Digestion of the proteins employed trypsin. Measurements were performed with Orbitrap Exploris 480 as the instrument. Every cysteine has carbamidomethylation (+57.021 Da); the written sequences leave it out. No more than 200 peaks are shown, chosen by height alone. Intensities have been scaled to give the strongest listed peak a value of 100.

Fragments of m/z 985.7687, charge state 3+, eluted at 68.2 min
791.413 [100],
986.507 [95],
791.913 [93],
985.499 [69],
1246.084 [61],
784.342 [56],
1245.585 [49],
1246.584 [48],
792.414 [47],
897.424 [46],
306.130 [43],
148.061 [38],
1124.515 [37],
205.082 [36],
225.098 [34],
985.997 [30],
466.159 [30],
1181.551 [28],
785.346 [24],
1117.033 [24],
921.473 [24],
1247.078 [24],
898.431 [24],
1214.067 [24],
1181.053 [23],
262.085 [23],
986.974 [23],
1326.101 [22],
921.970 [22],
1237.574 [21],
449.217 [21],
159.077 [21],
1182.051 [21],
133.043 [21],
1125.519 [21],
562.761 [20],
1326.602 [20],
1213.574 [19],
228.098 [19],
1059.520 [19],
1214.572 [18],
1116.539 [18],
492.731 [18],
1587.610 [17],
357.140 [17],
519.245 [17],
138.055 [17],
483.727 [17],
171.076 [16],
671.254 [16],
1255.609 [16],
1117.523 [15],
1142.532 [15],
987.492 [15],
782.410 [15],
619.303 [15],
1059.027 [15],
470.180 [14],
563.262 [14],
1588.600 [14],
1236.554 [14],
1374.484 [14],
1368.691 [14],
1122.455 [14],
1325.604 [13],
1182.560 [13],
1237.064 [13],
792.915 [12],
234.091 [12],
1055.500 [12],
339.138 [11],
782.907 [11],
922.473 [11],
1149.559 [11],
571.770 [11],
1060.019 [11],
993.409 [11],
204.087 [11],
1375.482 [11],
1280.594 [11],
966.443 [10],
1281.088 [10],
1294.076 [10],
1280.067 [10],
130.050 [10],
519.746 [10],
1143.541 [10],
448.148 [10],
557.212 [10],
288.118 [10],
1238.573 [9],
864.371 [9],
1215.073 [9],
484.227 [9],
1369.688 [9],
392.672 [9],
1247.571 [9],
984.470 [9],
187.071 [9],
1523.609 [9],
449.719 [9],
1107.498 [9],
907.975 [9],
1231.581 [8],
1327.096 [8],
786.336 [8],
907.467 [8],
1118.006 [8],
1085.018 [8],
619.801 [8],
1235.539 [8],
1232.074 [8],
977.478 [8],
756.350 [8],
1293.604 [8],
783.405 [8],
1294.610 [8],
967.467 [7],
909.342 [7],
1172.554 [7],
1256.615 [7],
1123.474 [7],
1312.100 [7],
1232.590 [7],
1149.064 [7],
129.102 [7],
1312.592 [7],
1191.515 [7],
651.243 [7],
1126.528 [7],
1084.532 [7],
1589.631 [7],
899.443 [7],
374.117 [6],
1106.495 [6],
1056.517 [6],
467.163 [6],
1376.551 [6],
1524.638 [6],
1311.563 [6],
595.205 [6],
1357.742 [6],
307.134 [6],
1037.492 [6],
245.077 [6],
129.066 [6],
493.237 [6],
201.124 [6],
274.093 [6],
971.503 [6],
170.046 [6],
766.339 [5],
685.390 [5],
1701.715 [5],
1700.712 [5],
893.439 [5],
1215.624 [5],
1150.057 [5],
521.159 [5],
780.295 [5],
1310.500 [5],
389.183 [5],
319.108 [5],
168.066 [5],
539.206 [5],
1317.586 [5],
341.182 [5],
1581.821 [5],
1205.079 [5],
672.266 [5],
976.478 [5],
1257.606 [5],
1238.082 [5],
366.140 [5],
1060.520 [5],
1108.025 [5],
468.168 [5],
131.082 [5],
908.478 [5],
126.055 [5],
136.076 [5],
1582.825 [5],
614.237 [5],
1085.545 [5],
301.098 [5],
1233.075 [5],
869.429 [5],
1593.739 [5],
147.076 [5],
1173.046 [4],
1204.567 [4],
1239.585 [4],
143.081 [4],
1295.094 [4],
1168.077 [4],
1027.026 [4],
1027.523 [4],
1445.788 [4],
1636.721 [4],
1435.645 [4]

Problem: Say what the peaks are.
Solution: {"148.061": "y1", "205.082": "y2", "306.130": "y3", "466.159": "y4", "595.205": "y5", "1374.484": "y11", "1587.610": "y13", "1700.712": "y14", "225.098": "b2", "339.138": "b3", "470.180": "b4", "557.212": "b5", "614.237": "b6", "671.254": "b7", "784.342": "b8", "392.672": "b8²⁺", "897.424": "b9", "449.217": "b9²⁺", "492.731": "b10²⁺", "1055.500": "b11", "1142.532": "b12", "571.770": "b12²⁺", "1255.609": "b13", "1368.691": "b14", "1581.821": "b16", "791.413": "b16²⁺", "921.473": "b18²⁺", "1059.027": "b20²⁺", "1116.539": "b21²⁺", "1181.053": "b22²⁺", "1245.585": "b23²⁺", "1325.604": "b24²⁺", "130.050": "y1-H2O", "187.071": "y2-H2O", "288.118": "y3-H2O", "448.148": "y4-H2O", "1523.609": "y13-CH4SO", "1191.515": "y22-NH3²⁺", "539.206": "b5-H2O", "766.339": "b8-H2O", "966.443": "b10-H2O", "483.727": "b10-H2O²⁺", "1037.492": "b11-H2O", "519.245": "b11-H2O²⁺", "1124.515": "b12-H2O", "562.761": "b12-H2O²⁺", "619.303": "b13-H2O²⁺", "782.410": "b16-H2O²⁺", "976.478": "b19-H2O²⁺", "1108.025": "b21-NH3²⁺", "1172.554": "b22-NH3²⁺", "1236.554": "b23-H2O²⁺", "756.350": "a8", "869.429": "a9", "131.082": "int SA-CO", "159.077": "int SA", "201.124": "int IS", "234.091": "int CT-CO", "245.077": "int DE", "262.085": "int CT", "301.098": "int CTG-H2O", "319.108": "int CTG", "374.117": "int DEE", "389.183": "int PYQ", "521.159": "int M[Oxidation]DEE", "651.243": "int PYQM[Oxidation]D", "133.043": "Imm-C(cam)", "136.076": "Imm-Y", "307.134": "y3 isotope", "449.719": "b9²⁺ isotope", "467.163": "y4 isotope", "484.227": "b10-H2O²⁺ isotope", "493.237": "b10²⁺ isotope", "519.746": "b11-H2O²⁺ isotope", "563.262": "b12-H2O²⁺ isotope", "619.801": "b13-H2O²⁺ isotope", "782.907": "b16-H2O²⁺ isotope", "783.405": "b16-H2O²⁺ 2nd isotope", "785.346": "b8 isotope", "791.913": "b16²⁺ isotope", "792.414": "b16²⁺ 2nd isotope", "792.915": "b16²⁺ 3rd isotope", "898.431": "b9 isotope", "921.970": "b18²⁺ isotope", "922.473": "b18²⁺ 2nd isotope", "1059.520": "b20²⁺ isotope", "1060.019": "b20²⁺ 2nd isotope", "1060.520": "b20²⁺ 3rd isotope", "1117.033": "b21²⁺ isotope", "1125.519": "b12-H2O isotope", "1126.528": "b12-H2O 2nd isotope", "1143.541": "b12 isotope", "1173.046": "b22-NH3²⁺ isotope", "1181.551": "b22²⁺ isotope", "1182.051": "b22²⁺ 2nd isotope", "1182.560": "b22²⁺ 3rd isotope", "1237.064": "b23-H2O²⁺ isotope", "1237.574": "b23-H2O²⁺ 2nd isotope", "1238.082": "b23-H2O²⁺ 3rd isotope", "1246.084": "b23²⁺ isotope", "1246.584": "b23²⁺ 2nd isotope", "1247.078": "b23²⁺ 3rd isotope", "1256.615": "b13 isotope", "1326.101": "b24²⁺ isotope", "1326.602": "b24²⁺ 2nd isotope", "1327.096": "b24²⁺ 3rd isotope", "1369.688": "b14 isotope", "1375.482": "y11 isotope", "1582.825": "b16 isotope", "1588.600": "y13 isotope", "1701.715": "y14 isotope"}

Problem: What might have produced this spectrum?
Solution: HSNMSGGLISASLLGRPYQM[Oxidation]DEECTGE 99%

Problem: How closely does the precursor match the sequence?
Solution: The deviation from the calculated m/z of 985.7688 is -0.1 ppm.